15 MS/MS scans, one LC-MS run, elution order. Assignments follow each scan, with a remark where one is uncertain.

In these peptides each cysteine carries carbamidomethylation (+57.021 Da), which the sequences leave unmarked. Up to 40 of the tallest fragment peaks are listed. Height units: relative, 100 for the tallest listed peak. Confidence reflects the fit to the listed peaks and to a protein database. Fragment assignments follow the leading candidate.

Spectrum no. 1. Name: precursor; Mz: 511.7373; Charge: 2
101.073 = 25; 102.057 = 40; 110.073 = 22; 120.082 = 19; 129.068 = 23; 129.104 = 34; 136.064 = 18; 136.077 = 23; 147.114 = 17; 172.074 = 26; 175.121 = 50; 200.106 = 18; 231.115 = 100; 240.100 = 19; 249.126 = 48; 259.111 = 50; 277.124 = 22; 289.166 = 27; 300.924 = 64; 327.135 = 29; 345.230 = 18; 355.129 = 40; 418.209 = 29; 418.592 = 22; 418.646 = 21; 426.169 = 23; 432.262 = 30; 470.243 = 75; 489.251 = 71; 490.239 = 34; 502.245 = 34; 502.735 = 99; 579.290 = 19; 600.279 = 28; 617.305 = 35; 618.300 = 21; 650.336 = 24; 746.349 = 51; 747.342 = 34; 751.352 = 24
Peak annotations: -
Top hit: no reliable match

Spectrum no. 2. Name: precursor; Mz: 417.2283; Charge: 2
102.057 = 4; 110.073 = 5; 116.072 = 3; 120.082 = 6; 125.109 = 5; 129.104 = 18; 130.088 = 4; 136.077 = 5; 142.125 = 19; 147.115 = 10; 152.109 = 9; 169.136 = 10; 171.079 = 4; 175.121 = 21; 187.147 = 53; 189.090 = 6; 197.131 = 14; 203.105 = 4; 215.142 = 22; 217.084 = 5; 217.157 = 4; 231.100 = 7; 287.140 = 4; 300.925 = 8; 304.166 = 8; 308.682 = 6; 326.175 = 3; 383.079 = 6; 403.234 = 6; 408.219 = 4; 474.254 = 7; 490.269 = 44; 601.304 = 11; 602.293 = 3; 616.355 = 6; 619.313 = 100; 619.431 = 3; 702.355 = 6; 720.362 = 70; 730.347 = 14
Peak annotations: 175.121 [y1+], 304.166 [y2+], 403.234 [y3+], 490.269 [y4+], 619.313 [y5+], 720.362 [y6+], 215.142 [b2+], 287.140 [y2-NH3+], 601.304 [y5-H2O+], 702.355 [y6-H2O+], 197.131 [b2-H2O+], 326.175 [b3-H2O+], 187.147 [a2+], 408.219 [p-H2O++], 189.090 [internal-ES-CO], 203.105 [internal-TE-CO], 217.084 [internal-ES], 231.100 [internal-TE], 102.057 [imm(E)]
Top hit: LTESVER
Estimated confidence: almost certain
Modifications: none
Calculated monoisotopic mass: 832.4290 Da
Intensity explained: 72%
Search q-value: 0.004
Taxon: Carnobacterium maltaromaticum
Stretches of unproven order: none

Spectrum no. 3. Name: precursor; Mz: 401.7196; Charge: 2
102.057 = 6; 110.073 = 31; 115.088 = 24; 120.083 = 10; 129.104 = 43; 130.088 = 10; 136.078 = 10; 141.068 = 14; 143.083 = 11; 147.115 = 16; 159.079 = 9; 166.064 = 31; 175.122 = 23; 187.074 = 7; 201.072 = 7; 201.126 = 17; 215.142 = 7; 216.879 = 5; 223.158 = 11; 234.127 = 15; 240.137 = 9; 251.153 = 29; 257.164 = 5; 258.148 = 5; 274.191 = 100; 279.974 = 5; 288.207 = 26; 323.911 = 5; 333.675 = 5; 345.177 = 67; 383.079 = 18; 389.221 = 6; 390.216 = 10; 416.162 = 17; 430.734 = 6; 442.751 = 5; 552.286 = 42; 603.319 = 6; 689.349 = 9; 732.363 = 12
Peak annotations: -
Top hit: unidentified

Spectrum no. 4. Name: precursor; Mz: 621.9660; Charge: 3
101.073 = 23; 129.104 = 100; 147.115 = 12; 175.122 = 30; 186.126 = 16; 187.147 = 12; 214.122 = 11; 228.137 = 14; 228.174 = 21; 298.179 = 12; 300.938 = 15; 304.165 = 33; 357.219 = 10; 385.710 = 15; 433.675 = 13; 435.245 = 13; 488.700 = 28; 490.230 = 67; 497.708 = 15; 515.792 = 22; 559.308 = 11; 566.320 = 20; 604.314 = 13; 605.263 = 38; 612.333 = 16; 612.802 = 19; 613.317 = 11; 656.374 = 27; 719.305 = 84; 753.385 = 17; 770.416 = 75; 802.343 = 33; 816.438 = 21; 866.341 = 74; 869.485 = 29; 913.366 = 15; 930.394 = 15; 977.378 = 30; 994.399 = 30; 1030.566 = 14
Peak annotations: -
Top hit: unassigned

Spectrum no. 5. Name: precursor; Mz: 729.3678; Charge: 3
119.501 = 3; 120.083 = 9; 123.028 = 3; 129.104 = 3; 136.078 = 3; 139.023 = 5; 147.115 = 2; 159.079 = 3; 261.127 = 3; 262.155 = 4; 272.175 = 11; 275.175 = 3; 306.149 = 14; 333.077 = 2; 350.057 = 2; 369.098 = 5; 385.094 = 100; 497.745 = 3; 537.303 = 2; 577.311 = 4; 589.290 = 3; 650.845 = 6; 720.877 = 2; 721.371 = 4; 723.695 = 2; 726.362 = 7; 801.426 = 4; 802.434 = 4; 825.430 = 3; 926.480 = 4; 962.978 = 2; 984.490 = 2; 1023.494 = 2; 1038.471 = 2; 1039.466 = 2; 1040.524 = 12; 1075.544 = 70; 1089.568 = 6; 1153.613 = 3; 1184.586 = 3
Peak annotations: 262.155 [y2+], 497.745 [y8++], 962.978 [b17++], 723.695 [p-NH3+++], 120.083 [imm(F)], 136.078 [imm(Y)]
Top hit: TTATNVVAYRDENGRFESR
Estimated confidence: less likely

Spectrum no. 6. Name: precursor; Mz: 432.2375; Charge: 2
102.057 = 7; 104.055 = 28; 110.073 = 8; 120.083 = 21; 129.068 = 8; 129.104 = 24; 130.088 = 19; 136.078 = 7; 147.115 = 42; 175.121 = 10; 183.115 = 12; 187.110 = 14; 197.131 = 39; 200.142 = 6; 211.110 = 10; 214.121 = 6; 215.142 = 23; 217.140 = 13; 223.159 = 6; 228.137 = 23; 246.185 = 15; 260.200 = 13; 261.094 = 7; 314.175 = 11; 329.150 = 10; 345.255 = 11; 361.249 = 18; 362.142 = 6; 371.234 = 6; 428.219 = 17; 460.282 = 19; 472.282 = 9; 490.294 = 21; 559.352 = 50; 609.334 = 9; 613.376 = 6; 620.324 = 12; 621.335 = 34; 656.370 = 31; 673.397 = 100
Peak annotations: 147.115 [y1+], 260.200 [y2+], 361.249 [y3+], 490.294 [y4+], 621.335 [y5+], 129.104 [y1-H2O+], 130.088 [y1-NH3+], 472.282 [y4-H2O+], 102.057 [a1+], 215.142 [a2+], 362.142 [internal-MET], 104.055 [imm(M)]
Top hit: EIMETLK
Estimated confidence: highly likely
Modifications: none
Calculated monoisotopic mass: 862.4470 Da
Intensity explained: 33%
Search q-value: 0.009
Taxon: Carnobacterium maltaromaticum
Stretches of unproven order: E1-I2

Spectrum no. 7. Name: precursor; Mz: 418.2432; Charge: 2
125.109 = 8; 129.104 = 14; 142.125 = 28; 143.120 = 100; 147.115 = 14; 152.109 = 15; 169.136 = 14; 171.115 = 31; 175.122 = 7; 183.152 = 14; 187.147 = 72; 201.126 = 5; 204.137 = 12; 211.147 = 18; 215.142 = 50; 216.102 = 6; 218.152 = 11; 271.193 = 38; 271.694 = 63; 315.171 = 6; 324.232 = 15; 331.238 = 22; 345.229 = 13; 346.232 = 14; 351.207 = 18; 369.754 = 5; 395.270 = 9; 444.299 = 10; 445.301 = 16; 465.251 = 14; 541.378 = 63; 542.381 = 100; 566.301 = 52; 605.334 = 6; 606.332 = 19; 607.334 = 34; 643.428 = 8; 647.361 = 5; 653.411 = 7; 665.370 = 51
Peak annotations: 147.115 [y1+], 204.137 [y2+], 351.207 [y3+], 465.251 [y4+], 566.301 [y5+], 665.370 [y6+], 171.115 [b2+], 129.104 [y1-H2O+], 647.361 [y6-H2O+], 143.120 [a2+], 315.171 [internal-VTN]
Top hit: GLVTNFGK
Estimated confidence: almost certain
Modifications: none
Calculated monoisotopic mass: 834.4600 Da
Intensity explained: 32%
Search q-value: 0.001
Stretches of unproven order: G1-L2

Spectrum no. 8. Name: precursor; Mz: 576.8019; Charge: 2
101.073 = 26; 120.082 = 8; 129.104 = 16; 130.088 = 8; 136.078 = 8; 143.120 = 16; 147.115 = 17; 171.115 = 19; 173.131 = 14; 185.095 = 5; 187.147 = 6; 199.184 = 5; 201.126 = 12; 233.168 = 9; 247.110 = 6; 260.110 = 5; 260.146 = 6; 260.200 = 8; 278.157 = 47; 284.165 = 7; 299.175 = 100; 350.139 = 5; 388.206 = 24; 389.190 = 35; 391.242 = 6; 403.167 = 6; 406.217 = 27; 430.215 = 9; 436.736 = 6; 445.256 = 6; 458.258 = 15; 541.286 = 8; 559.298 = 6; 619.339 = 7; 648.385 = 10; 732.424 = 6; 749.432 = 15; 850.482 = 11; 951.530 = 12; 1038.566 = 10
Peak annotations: 147.115 [y1+], 260.200 [y2+], 619.339 [y5+], 732.424 [y6+], 130.088 [y1-NH3+], 403.167 [b3-H2O+], 136.078 [imm(Y)]
Top hit: EYQLTEELK
Estimated confidence: more likely than not

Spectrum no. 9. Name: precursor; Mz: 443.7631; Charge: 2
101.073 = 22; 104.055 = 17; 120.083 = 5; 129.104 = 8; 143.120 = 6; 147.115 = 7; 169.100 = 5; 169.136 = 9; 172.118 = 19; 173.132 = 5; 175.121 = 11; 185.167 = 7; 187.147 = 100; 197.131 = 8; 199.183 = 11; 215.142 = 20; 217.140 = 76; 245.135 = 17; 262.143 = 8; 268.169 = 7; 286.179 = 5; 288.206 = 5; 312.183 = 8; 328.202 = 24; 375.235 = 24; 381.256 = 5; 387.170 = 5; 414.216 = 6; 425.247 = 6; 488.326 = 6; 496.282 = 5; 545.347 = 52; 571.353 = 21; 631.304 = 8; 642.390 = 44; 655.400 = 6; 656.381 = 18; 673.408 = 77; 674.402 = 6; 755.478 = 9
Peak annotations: 147.115 [y1+], 642.390 [y6+], 755.478 [y7+], 245.135 [b2+], 217.140 [a2+], 104.055 [imm(M)]
Top hit: MIVPEGLK
Estimated confidence: less likely

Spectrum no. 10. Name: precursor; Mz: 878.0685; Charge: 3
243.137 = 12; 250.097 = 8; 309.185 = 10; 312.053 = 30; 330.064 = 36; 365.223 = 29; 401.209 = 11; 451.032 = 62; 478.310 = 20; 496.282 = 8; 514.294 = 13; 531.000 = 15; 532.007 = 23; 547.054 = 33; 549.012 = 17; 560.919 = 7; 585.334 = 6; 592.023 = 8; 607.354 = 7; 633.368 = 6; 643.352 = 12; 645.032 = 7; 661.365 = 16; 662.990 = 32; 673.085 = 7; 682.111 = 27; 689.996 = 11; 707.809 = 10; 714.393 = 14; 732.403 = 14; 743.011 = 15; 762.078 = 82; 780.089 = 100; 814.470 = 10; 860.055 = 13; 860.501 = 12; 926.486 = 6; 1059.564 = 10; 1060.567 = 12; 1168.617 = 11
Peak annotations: -
Top hit: unassigned

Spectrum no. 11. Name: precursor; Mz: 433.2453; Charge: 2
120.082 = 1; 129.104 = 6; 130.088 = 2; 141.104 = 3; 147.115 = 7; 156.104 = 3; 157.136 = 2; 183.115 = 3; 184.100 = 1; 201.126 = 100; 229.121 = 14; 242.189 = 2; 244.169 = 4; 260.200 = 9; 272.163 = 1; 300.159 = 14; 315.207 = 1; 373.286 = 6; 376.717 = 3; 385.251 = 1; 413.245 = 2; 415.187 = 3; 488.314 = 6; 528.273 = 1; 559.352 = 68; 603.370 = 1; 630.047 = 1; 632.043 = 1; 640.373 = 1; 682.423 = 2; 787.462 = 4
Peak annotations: -
Top hit: none found

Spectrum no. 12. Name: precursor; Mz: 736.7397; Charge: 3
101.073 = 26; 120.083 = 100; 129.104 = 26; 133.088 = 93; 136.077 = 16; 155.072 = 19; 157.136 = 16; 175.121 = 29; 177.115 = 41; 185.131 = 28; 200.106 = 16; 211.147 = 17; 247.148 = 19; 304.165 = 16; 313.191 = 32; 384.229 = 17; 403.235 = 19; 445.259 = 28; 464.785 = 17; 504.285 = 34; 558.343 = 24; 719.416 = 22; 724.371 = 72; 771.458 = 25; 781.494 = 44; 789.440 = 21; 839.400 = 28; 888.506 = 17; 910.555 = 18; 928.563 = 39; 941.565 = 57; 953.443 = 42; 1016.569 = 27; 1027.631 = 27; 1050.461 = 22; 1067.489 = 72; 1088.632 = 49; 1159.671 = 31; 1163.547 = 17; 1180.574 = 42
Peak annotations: -
Top hit: none found

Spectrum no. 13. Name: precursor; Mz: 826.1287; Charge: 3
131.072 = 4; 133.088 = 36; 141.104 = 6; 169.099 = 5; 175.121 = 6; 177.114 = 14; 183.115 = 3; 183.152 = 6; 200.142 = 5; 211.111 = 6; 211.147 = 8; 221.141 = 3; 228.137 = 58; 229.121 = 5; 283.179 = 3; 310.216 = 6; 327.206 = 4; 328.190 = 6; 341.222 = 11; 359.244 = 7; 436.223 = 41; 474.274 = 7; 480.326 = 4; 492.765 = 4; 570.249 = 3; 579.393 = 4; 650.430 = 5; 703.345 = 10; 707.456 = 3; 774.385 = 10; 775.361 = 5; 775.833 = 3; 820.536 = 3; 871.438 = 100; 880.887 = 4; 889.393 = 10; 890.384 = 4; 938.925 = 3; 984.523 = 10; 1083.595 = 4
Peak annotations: -
Top hit: no reliable match

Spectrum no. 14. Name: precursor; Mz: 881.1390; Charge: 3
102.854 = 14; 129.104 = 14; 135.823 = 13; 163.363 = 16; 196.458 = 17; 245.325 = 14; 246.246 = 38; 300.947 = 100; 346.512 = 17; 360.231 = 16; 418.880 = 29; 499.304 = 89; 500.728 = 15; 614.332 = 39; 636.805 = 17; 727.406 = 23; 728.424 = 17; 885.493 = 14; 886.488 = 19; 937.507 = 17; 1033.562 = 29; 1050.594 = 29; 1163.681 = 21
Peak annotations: -
Top hit: not identified

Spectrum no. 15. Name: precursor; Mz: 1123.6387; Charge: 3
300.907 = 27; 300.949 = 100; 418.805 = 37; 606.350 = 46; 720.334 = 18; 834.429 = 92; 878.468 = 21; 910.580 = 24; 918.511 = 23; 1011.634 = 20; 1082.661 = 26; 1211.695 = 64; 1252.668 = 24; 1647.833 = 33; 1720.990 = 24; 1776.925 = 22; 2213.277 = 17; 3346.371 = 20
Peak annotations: -
Top hit: unknown

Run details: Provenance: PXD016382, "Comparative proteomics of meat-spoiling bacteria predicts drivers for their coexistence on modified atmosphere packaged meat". Sample details: material: bacterial cells; medium: meat simulation medium; time: exponential growth phase. Proteolytic enzyme: trypsin. The instrument in this experiment was Q Exactive HF-X; ions were fragmented by HCD.